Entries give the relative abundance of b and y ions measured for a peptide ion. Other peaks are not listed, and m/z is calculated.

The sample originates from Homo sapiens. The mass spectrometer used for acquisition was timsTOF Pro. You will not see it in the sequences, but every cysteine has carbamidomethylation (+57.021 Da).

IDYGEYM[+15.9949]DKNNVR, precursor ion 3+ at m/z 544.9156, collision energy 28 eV
229.118 -- 21 = b2; 274.187 -- 21 = y2;
388.230 -- 18 = y3; 392.182 -- 15 = b3;
446.719 -- 21 = y7^2; 449.203 -- 18 = b4;
502.273 -- 23 = y4; 528.251 -- 19 = y8^2;
566.237 -- 7 = b9^2; 592.772 -- 19 = y9^2;
621.283 -- 48 = y10^2; 630.368 -- 33 = y5;
702.814 -- 86 = y11^2; 745.395 -- 33 = y6;
760.328 -- 100 = y12^2; 892.431 -- 12 = y7;
1055.494 -- 3 = y8; 1241.558 -- 3 = y10

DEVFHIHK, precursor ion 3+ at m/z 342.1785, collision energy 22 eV
245.077 -- 100 = b2; 284.172 -- 70 = y2;
341.195 -- 70 = y5^2; 397.256 -- 86 = y3;
491.214 -- 32 = b4; 534.315 -- 89 = y4;
681.383 -- 96 = y5; 780.452 -- 63 = y6

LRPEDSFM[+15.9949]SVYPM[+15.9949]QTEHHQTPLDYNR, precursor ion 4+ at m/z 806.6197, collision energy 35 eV
270.192 -- 23 = b2; 340.672 -- 16 = y5^2;
349.677 -- 24 = b6^2; 423.211 -- 20 = b7^2;
452.225 -- 25 = y3; 496.288 -- 19 = b4;
496.729 -- 55 = b8^2; 540.245 -- 52 = b9^2;
567.252 -- 8 = y4; 572.281 -- 14 = y9^2;
589.779 -- 16 = b10^2; 611.315 -- 39 = b5;
640.810 -- 16 = y10^2; 671.311 -- 13 = b11^2;
680.336 -- 39 = y5; 698.347 -- 26 = b6;
705.331 -- 17 = y11^2; 755.855 -- 9 = y12^2;
777.389 -- 20 = y6; 793.355 -- 9 = b13^2;
819.885 -- 17 = y13^2; 845.415 -- 31 = b7;
878.437 -- 18 = y7; 893.402 -- 20 = y14^2;
941.929 -- 100 = y15^2; 972.429 -- 28 = b16^2;
992.451 -- 26 = b8; 1006.495 -- 9 = y8;
1023.460 -- 62 = y16^2; 1072.995 -- 30 = y17^2;
1079.483 -- 17 = b9; 1109.488 -- 18 = b18^2;
1116.511 -- 21 = y18^2; 1178.551 -- 19 = b10;
1190.028 -- 21 = y19^2; 1280.613 -- 26 = y10;
1341.614 -- 11 = b11

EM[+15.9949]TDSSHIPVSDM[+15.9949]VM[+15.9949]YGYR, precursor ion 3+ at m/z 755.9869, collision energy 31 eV
277.085 -- 30 = b2; 338.182 -- 58 = y2;
353.155 -- 72 = y5^2; 378.133 -- 48 = b3;
395.204 -- 77 = y3; 402.645 -- 36 = b7^2;
402.689 -- 44 = y6^2; 459.187 -- 50 = b8^2;
476.207 -- 38 = y7^2; 533.720 -- 72 = y8^2;
557.248 -- 51 = b10^2; 558.267 -- 79 = y4;
577.236 -- 92 = y9^2; 580.192 -- 56 = b5;
626.770 -- 40 = y10^2; 658.277 -- 59 = b12^2;
667.224 -- 21 = b6; 675.297 -- 60 = y11^2;
705.302 -- 100 = y5; 731.795 -- 66 = b13^2;
731.839 -- 37 = y12^2; 804.283 -- 47 = b7;
804.371 -- 44 = y6; 843.884 -- 44 = y14^2;
887.400 -- 29 = y15^2; 917.367 -- 40 = b8;
944.914 -- 29 = y16^2; 951.406 -- 24 = y7;
995.438 -- 48 = y17^2; 1066.433 -- 20 = y8;
1068.955 -- 27 = y18^2; 1153.465 -- 56 = y9;
1252.534 -- 47 = y10; 1349.586 -- 27 = y11

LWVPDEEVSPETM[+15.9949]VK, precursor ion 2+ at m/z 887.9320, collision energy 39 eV
300.171 -- 100 = b2; 399.239 -- 66 = b3;
494.264 -- 18 = y4; 496.292 -- 52 = b4;
720.360 -- 60 = y6; 740.361 -- 8 = b6;
807.392 -- 43 = y7; 869.404 -- 27 = b7;
906.460 -- 29 = y8; 968.472 -- 36 = b8;
1035.503 -- 56 = y9; 1055.504 -- 49 = b9;
1164.545 -- 19 = y10; 1281.600 -- 34 = b11;
1376.625 -- 18 = y12; 1475.693 -- 44 = y13

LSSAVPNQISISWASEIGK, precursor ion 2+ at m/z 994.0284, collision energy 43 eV
288.155 -- 23 = b3; 317.218 -- 15 = y3;
359.193 -- 16 = b4; 446.261 -- 22 = y4;
458.261 -- 100 = b5; 533.293 -- 5 = y5;
555.314 -- 23 = b6; 604.330 -- 45 = y6;
790.409 -- 23 = y7; 797.415 -- 30 = b8;
877.441 -- 15 = y8; 990.525 -- 21 = y9;
997.531 -- 18 = b10; 1077.557 -- 13 = y10;
1110.615 -- 9 = b11; 1190.642 -- 21 = y11;
1529.796 -- 20 = y14

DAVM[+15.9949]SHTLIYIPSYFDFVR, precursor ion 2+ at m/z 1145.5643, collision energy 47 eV
421.256 -- 100 = y3; 520.207 -- 63 = b5;
657.266 -- 89 = b6; 683.351 -- 81 = y5;
758.314 -- 14 = b7; 871.398 -- 30 = b8;
933.446 -- 71 = y7; 984.482 -- 75 = b9;
1030.499 -- 78 = y8; 1143.583 -- 32 = y9;
1147.545 -- 71 = b10; 1260.629 -- 70 = b11;
1306.647 -- 49 = y10; 1419.731 -- 14 = y11;
1532.815 -- 13 = y12

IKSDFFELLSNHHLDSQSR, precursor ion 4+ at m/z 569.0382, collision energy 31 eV
242.186 -- 19 = b2; 262.151 -- 11 = y2;
329.218 -- 18 = b3; 390.210 -- 15 = y3;
421.709 -- 48 = y7^2; 434.216 -- 12 = b7^2;
444.245 -- 9 = b4; 477.242 -- 100 = y4;
490.239 -- 39 = y8^2; 490.758 -- 9 = b8^2;
547.260 -- 39 = y9^2; 547.300 -- 9 = b9^2;
590.776 -- 75 = y10^2; 590.816 -- 3 = b10^2;
591.314 -- 34 = b5; 592.269 -- 100 = y5;
647.318 -- 97 = y11^2; 647.838 -- 18 = b11^2;
703.860 -- 32 = y12^2; 705.353 -- 85 = y6;
738.382 -- 18 = b6; 768.382 -- 11 = y13^2;
841.438 -- 5 = b14^2; 841.916 -- 13 = y14^2;
842.411 -- 80 = y7; 867.425 -- 32 = b7;
915.450 -- 10 = y15^2; 972.964 -- 8 = y16^2;
979.470 -- 15 = y8; 980.509 -- 9 = b8;
1016.480 -- 8 = y17^2; 1093.513 -- 9 = y9;
1180.545 -- 8 = y10; 1294.668 -- 7 = b11;
1682.824 -- 9 = y14

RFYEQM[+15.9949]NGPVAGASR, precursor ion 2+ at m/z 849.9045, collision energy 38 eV
333.188 -- 76 = y3; 390.210 -- 87 = y4;
461.247 -- 68 = y5; 467.240 -- 38 = b3;
596.283 -- 75 = b4; 657.368 -- 18 = y7;
714.389 -- 46 = y8; 828.432 -- 15 = y9;
871.377 -- 100 = b6; 975.468 -- 41 = y10;
985.420 -- 45 = b7; 1103.526 -- 55 = y11;
1238.562 -- 96 = b10; 1542.701 -- 21 = y14

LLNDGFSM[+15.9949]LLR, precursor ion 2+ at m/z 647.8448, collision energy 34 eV
227.175 -- 61 = b2; 288.203 -- 100 = y2;
401.287 -- 54 = y3; 456.245 -- 29 = b4;
548.323 -- 8 = y4; 635.354 -- 83 = y5;
782.423 -- 19 = y6; 839.444 -- 45 = y7;
954.471 -- 38 = y8; 1068.514 -- 44 = y9;
1181.598 -- 41 = y10

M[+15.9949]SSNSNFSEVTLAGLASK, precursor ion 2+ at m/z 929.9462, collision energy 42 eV
234.145 -- 26 = y2; 235.075 -- 61 = b2;
305.182 -- 65 = y3; 322.107 -- 74 = b3;
418.266 -- 18 = y4; 436.150 -- 58 = b4;
475.287 -- 50 = y5; 523.182 -- 28 = b5;
546.325 -- 96 = y6; 637.225 -- 19 = b6;
659.409 -- 100 = y7; 760.456 -- 45 = y8;
784.293 -- 37 = b7; 859.525 -- 29 = y9;
871.325 -- 28 = b8; 988.567 -- 19 = y10;
1000.368 -- 37 = b9; 1075.599 -- 39 = y11;
1099.436 -- 34 = b10; 1222.668 -- 9 = y12;
1336.711 -- 34 = y13; 1423.743 -- 17 = y14

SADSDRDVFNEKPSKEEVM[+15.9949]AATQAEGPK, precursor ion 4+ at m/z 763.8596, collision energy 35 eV
244.166 -- 53 = y2; 301.187 -- 27 = y3;
361.135 -- 39 = b4; 423.683 -- 50 = b8^2;
430.230 -- 36 = y4; 501.267 -- 60 = y5;
510.245 -- 78 = y10^2; 554.239 -- 58 = b10^2;
629.325 -- 52 = y6; 632.263 -- 23 = b6;
682.807 -- 25 = b12^2; 730.373 -- 81 = y7;
731.334 -- 36 = b13^2; 747.290 -- 100 = b7;
752.869 -- 24 = y14^2; 774.850 -- 26 = b14^2;
801.410 -- 46 = y8; 844.912 -- 48 = y16^2;
846.359 -- 56 = b8; 872.447 -- 70 = y9;
908.959 -- 26 = y17^2; 967.940 -- 50 = b17^2;
973.480 -- 28 = y18^2; 993.427 -- 19 = b9;
1017.474 -- 39 = b18^2; 1019.483 -- 35 = y10;
1030.502 -- 26 = y19^2; 1107.470 -- 8 = b10;
1118.551 -- 30 = y11; 1126.510 -- 27 = b20^2;
1153.570 -- 31 = y21^2; 1162.029 -- 25 = b21^2;
1236.513 -- 16 = b11; 1364.608 -- 6 = b12

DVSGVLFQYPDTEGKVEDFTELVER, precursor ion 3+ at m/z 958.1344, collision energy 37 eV
215.103 -- 70 = b2; 302.135 -- 25 = b3;
304.162 -- 66 = y2; 359.156 -- 64 = b4;
458.225 -- 61 = b5; 571.309 -- 73 = b6;
645.357 -- 48 = y5; 711.367 -- 61 = y12^2;
718.377 -- 28 = b7; 746.404 -- 64 = y6;
775.888 -- 54 = y13^2; 826.412 -- 22 = y14^2;
846.436 -- 51 = b8; 883.926 -- 49 = y15^2;
893.473 -- 67 = y7; 932.452 -- 57 = y16^2;
932.952 -- 54 = b17^2; 990.465 -- 12 = b18^2;
1008.500 -- 11 = y8; 1009.499 -- 11 = b9;
1013.984 -- 80 = y17^2; 1078.013 -- 81 = y18^2;
1151.547 -- 100 = y19^2; 1208.089 -- 77 = y20^2;
1236.611 -- 24 = y10; 1257.624 -- 81 = y21^2;
1286.134 -- 44 = y22^2; 1329.650 -- 51 = y23^2

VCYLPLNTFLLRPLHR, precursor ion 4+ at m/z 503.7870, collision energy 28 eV
260.106 -- 38 = b2; 396.254 -- 55 = y6^2;
423.170 -- 63 = b3; 425.262 -- 31 = y3;
452.796 -- 100 = y7^2; 522.315 -- 65 = y4;
526.330 -- 56 = y8^2; 536.254 -- 51 = b4;
576.854 -- 47 = y9^2; 633.307 -- 49 = b5;
633.875 -- 95 = y10^2; 690.417 -- 37 = y11^2;
738.944 -- 75 = y12^2; 746.391 -- 15 = b6;
791.500 -- 18 = y6; 904.584 -- 7 = y7;
1051.652 -- 32 = y8